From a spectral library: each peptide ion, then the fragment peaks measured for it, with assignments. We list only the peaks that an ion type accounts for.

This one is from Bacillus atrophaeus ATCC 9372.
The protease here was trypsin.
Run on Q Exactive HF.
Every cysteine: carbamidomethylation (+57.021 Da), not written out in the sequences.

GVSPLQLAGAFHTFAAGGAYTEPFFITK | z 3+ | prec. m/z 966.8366
-----
(211.1430 28) <int. PL>
(215.1385 10) <int. IT>
(217.1338 14) <int. PF-CO>
(242.1482 13) <int. LQ>
(244.1281 17) <b3>
(245.1286 17) <int. PF>
(248.1596 29) <y2>
(280.1640 11) <int. SPL-H2O>
(298.1754 15) <int. SPL>
(339.2010 61) <int. PLQ>
(361.2422 26) <y3>
(392.1943 26) <int. PFF>
(426.2284 18) <int. SPLQ>
(452.2843 18) <int. PLQL>
(508.3087 14) <y4>
(752.4316 100) <y6>
(881.4648 23) <y7>
(982.5241 53) <y8>
(1067.0195 17) <y20++>
(1093.5194 14) <y21-H2O++>
(1102.5406 35) <y21++>
(1145.5745 45) <y9>
(1150.5731 13) <y22-NH3++>
(1159.0630 17) <y22++>
(1214.0908 10) <y23-H2O++>
(1214.5947 23) <y23-NH3++>
(1216.6071 18) <y10>
(1223.0952 14) <y23++>
(1273.6266 23) <y11>
(1328.1603 12) <y25++>
(1330.6652 70) <y12>
(1401.7059 40) <y13>
(1472.7306 34) <y14>
(1619.7902 17) <y15>
(1720.8369 17) <y16>
-----
Confidence: 99%

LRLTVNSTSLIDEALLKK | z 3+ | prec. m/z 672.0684
-----
(147.1120 22) <y1>
(275.2072 20) <y2>
(316.1133 14) <int. DEA>
(383.7310 10) <b7-H2O++>
(388.2940 17) <y3>
(429.1966 19) <int. IDEA>
(465.2870 15) <y8++>
(477.7694 17) <b9-H2O++>
(572.4067 15) <y5>
(583.3876 25) <b5>
(697.4386 29) <b6>
(701.4519 18) <y6>
(766.4558 16) <b7-H2O>
(784.4607 25) <b7>
(816.4818 100) <y7>
(885.5052 17) <b8>
(929.5659 81) <y8>
(954.5354 48) <b9-H2O>
(955.5234 16) <b9-NH3>
(972.5477 53) <b9>
(1042.6343 24) <y9>
(1057.6285 16) <a10>
(1085.6340 46) <b10>
(1129.6890 39) <y10>
-----
Confidence: 98%

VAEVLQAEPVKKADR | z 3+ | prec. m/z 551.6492
-----
(143.1172 59) <a2>
(171.1124 95) <b2>
(175.1188 81) <y1>
(242.1478 26) <int. LQ>
(300.1545 74) <b3>
(489.2766 32) <y4>
(507.2864 28) <y9++>
(562.8021 65) <y10-NH3++>
(627.8565 90) <y11++>
(741.9133 53) <y13++>
(742.4159 57) <y13++ 13C>
(813.4883 100) <y7>
(942.5221 47) <y8>
(1013.5703 36) <y9>
-----
Confidence: 99%

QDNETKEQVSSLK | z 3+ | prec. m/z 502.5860
-----
(129.1022 100) <y1-H2O>
(130.0863 34) <y1-NH3>
(147.1125 44) <y1>
(226.0844 8) <b2-H2O>
(260.1972 12) <y2>
(341.1086 15) <b3-NH3>
(434.2601 38) <y4>
(469.1683 11) <b4-H2O>
(496.5815 22) <p-H2O+++>
(496.9130 24) <p-NH3+++>
(510.2867 17) <y9++>
(533.3269 23) <y5>
(661.3851 11) <y6>
(790.4282 26) <y7>
-----
Confidence: 99%